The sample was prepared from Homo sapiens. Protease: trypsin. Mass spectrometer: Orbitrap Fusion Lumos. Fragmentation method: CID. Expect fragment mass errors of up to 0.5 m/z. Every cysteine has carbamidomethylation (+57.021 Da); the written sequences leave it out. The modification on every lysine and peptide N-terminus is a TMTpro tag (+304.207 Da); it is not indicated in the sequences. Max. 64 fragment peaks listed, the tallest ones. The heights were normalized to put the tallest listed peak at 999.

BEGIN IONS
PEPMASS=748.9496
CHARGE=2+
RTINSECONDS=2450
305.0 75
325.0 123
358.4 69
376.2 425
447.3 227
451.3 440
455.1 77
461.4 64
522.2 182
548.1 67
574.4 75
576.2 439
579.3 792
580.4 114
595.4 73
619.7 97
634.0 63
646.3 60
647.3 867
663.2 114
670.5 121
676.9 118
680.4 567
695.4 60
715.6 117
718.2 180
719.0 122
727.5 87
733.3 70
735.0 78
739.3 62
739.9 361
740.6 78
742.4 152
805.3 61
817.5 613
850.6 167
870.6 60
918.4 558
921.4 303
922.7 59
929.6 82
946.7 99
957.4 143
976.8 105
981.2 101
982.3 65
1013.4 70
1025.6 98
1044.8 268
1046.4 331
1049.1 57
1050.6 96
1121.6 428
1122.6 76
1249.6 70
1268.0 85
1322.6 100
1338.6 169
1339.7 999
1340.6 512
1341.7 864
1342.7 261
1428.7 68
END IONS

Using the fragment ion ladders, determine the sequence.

The precursor has m/z 748.9496 and charge 2+, which gives a neutral mass of 1495.885 Da.

y ladder from the C-terminus, baseline water + proton = 19.018:
y1 451.3: +432.3 = K(+304.21)
y2 522.2: +70.9 = A
y3 579.3: +57.1 = G
y4 680.4: +101.1 = T
y6 850.6: +170.2 = a gap that may be A + V, or G + L/I (this step gives no order)
y7 921.4: +70.8 = A
y8 1050.6: +129.2 = E
y9 1121.6: +71.0 = A
Final y -> MH+: 375.3 = A with the terminal +304.21

b ladder (N-terminus first), start = proton (1.007):
b1 376.2: +375.2 = A with the terminal +304.21
b2 447.3: +71.1 = A
b3 576.2: +128.9 = E
b4 647.3: +71.1 = A
b6 817.5: +170.2 = a gap that may be A + V, or G + L/I (this step gives no order)
b7 918.4: +100.9 = T
b(n) 1046.4: +128.0 = a gap that may be Q, or A + G (this step gives no order)
From: last b ion; to: whole peptide (MH+ - H2O); difference: 432.5 = K(+304.21)

Reading, N- to C-terminus: AAEA(170.2 Da)TGAK (unresolved stretches are given as masses).

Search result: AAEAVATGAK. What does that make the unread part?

170.2 = VA (calculated 170.106)
Total: 1495.886 Da calculated, 1495.885 Da from the precursor.

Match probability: 0.99
Fragment annotation:
ion	m/z
b1	376.2
b2	447.3
y1	451.3
y7(2+)	461.4
y2	522.2
b3	576.2
y3	579.3
y3+i	580.4
b4	647.3
y4-17	663.2
y4	680.4
y5-18	733.3
precursor-18(2+)	739.9
b6	817.5
y6	850.6
b7	918.4
y7	921.4
b8-18	957.4
b9	1046.4
y8	1050.6
y9	1121.6
y9+i	1122.6